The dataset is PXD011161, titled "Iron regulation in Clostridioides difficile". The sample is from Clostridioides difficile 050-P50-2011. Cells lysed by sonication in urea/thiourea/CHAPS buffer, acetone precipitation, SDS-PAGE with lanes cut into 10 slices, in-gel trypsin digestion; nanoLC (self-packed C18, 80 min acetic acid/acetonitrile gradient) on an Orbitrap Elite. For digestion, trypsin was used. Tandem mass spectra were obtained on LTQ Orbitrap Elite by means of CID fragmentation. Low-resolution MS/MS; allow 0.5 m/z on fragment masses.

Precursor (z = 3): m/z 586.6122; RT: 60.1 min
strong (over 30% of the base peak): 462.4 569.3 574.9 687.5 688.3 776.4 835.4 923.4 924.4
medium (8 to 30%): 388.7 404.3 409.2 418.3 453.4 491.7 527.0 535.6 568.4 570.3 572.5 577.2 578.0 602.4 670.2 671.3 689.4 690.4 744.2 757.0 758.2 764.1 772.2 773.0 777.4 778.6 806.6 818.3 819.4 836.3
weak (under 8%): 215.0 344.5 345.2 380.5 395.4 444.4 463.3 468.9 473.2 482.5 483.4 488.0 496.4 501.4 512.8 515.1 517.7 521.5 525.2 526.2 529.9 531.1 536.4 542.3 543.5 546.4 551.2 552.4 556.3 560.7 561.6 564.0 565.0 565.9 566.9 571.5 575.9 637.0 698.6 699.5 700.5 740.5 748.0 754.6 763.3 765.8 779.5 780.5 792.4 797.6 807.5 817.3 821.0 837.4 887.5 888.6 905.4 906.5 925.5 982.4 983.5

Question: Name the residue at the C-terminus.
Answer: Lysine, K.

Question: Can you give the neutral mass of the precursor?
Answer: By the relation M = (m/z − 1.00728) × 3, M is 1756.815 Da.

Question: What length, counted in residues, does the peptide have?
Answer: The peptide is 15 residues long.

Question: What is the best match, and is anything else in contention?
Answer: VDEENTFFSSNEIVK
Certainty: 0.99

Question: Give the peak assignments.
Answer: 462.4 [y8(2+)], 923.4 [y8], 776.4 [y7], 688.3 [b6], 835.4 [b7], 924.4 [y8 13C], 689.4 [y6], 806.6 [b14(2+)], 670.2 [b6-18], 491.7 [b8(2+)], 777.4 [y7 13C], 535.6 [b9(2+) or y9(2+)], 836.3 [b7 13C], 388.7 [y7(2+)], 818.3 [b7-17], 757.0 [b13(2+)], 409.2 [b7-18(2+)], 418.3 [b7(2+)], 690.4 [y6 13C], 602.4 [y5], 453.4 [y8-18(2+)], 819.4 [b7-17 13C], 473.2 [b4], 982.4 [b8]

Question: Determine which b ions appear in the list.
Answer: b4, b6, b7, b8, b13 and b14.

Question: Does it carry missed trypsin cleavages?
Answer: Missed sites: 0.